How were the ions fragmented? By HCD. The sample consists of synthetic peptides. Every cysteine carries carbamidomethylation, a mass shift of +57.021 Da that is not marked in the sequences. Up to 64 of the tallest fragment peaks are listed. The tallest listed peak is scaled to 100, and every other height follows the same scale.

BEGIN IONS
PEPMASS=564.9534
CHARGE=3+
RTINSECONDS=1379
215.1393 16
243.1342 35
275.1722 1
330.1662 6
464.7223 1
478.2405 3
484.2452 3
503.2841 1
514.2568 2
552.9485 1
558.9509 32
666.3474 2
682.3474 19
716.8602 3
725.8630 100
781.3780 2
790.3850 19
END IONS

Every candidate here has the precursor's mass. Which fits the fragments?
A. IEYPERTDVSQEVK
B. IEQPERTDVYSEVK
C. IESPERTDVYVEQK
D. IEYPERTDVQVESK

C. Counting the matched b and y ions gives 4 for A, 3 for B, 10 for C and 3 for D.

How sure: 0.99
Fragment assignments: 215.1393: a2, 243.1342: b2, 275.1722: y2, 330.1662: b3, 464.7223: b8^2, 484.2452: y12^3, 503.2841: y4, 514.2568: b9^2, 558.9509: precursor-18^3, 666.3474: y5, 682.3474: y11^2, 716.8602: y12-18^2, 725.8630: y12^2, 781.3780: y13-18^2, 790.3850: y13^2